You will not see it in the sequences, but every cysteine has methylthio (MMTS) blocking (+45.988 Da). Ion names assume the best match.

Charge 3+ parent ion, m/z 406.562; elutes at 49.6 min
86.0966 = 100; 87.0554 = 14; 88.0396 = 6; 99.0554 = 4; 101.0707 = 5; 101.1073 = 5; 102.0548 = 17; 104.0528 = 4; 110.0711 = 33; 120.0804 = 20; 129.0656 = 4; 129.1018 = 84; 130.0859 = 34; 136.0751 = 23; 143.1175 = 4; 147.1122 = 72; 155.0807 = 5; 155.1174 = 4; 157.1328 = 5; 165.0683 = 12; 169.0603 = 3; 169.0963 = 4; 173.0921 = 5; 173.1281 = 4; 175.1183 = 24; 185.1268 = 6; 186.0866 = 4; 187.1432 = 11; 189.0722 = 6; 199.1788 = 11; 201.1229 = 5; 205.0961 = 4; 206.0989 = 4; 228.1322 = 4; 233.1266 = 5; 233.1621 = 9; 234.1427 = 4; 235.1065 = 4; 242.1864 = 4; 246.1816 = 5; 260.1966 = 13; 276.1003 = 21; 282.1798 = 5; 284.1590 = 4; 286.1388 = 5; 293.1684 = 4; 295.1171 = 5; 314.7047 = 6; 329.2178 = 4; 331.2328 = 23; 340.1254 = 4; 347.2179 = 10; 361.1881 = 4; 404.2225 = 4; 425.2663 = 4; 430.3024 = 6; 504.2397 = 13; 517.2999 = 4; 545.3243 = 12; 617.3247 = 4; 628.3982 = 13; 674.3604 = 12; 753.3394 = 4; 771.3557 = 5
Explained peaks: {"86.0966": "immonium L/I", "88.0396": "immonium D", "101.0707": "immonium Q", "101.1073": "immonium K", "102.0548": "immonium E", "129.1018": "y1-18", "130.0859": "y1-17", "147.1122": "y1", "173.1281": "a2", "201.1229": "b2", "242.1864": "y2-18", "260.1966": "y2", "286.1388": "DVA internal", "329.2178": "b3", "331.2328": "y3", "430.3024": "y4", "545.3243": "y5", "771.3557": "b7-17"}
Best match: SLKESQDVAIK - tentative or KLSTNEDVAIK - speculative
The fragments do not clearly separate these candidates.

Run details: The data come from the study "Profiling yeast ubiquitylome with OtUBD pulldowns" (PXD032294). Taxonomy: Saccharomyces cerevisiae. Digestion of the proteins employed trypsin. Data acquired on Q Exactive.